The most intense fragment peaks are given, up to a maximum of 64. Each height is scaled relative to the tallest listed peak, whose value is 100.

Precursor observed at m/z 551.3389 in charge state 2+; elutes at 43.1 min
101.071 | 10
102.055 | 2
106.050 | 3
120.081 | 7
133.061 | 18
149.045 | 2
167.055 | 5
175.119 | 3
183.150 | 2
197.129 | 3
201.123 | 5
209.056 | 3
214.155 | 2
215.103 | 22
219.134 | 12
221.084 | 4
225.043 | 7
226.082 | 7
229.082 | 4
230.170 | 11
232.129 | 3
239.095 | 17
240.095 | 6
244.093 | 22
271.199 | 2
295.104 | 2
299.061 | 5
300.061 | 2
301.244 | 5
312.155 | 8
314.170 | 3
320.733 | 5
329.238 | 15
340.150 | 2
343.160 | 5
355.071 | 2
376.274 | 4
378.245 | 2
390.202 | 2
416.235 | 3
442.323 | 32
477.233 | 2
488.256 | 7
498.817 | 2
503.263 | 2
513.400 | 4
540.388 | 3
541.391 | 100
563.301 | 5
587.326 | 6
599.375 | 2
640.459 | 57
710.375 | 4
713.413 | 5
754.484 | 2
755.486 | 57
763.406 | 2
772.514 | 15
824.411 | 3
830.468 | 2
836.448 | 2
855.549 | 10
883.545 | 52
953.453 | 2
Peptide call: [TMT6plex]-VLVVDQLS, probability 0.99
Mods: a TMT 6/10/11-plex tag on the N-terminus | Molecular formula: C47[13C]4H89N10[15N]O15 | Error: -1.1 ppm | Matched intensity: 68% | Backbone bonds with an ion: 7 of 7 | Protein: Syntaxin-binding protein 1 (Stxbp1, O08599) | Taxon: Mus musculus | Measured neutral mass: 1100.663 Da | Specificity: one end was not made by the enzyme | Order not fixed by the main ion series: none
Identified fragments: [(101.071, "imm Q"), (106.050, "y1"), (201.123, "y2-H2O"), (215.103, "internal VD"), (219.134, "y2"), (230.170, "cleaved tag"), (244.093, "internal DQ"), (301.244, "a1"), (314.170, "internal VVD"), (329.238, "b1"), (343.160, "internal VDQ"), (442.323, "b2"), (513.400, "a3"), (541.391, "b3"), (640.459, "b4"), (755.486, "b5"), (855.549, "a6"), (883.545, "b6")]

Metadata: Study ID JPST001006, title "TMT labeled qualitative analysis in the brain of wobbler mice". The origin of the sample is Mus musculus. Sample conditions: material: brain; tmt mix: wobbler and wild type; fraction: 12. Digested with trypsin. Measured on Q Exactive.